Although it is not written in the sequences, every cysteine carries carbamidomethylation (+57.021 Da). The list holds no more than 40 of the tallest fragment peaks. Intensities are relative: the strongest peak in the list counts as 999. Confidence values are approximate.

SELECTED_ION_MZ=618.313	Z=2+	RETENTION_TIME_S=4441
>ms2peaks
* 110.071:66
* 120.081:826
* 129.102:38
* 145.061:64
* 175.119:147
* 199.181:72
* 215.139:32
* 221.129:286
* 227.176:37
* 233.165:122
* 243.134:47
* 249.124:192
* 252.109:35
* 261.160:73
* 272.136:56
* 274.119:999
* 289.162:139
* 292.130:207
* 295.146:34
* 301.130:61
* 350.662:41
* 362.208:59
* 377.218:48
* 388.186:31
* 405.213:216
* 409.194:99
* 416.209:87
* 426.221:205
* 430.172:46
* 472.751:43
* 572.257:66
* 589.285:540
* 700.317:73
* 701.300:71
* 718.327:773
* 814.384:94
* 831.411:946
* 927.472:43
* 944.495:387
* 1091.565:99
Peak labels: 110.071 (imm(H)); 120.081 (imm(F)); 145.061 (b1); 175.119 (y1); 199.181 (internal LL-CO); 215.139 (internal LE-CO); 227.176 (internal LL); 233.165 (internal FL-CO); 243.134 (internal LE); 252.109 (internal HN); 261.160 (internal FL); 272.136 (y2-NH3); 274.119 (b2-H2O); 289.162 (y2); 292.130 (b2); 295.146 (y4²⁺); 301.130 (internal YH); 350.662 (y5-H2O²⁺); 377.218 (a3); 405.213 (b3); 409.194 (y3-NH3); 416.209 (y6²⁺); 426.221 (y3); 430.172 (internal EYH); 472.751 (y7²⁺); 572.257 (y4-NH3); 589.285 (y4); 700.317 (y5-H2O); 701.300 (y5-NH3); 718.327 (y5); 814.384 (y6-NH3); 831.411 (y6); 927.472 (y7-NH3); 944.495 (y7); 1091.565 (y8)
Matches:
#1 (carb)-TFLLEYHNR (near certain)
Modifications: carbamylation on the N-terminus | Elemental formula: C56H82N16O16 | Theoretical neutral mass: 1234.6095 Da | Intensity explained: 92% | Backbone bonds with an ion: 8 of 8 | From protein: Sorting nexin-6 (SNX6, Q9UNH7) | Protein positions: 215-223 | Order not shown by the fragments: none

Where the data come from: The biological material was derived from Homo sapiens. The sample: clinical group: histologically normal; time: fetal; material: placenta; extract: basic reversed-phase peptide fractionation; method: basic reversed-phase fractionation, LTQ Orbitrap Elite; fraction: 18. Digestion of the proteins employed trypsin. Peptides were fragmented with HCD.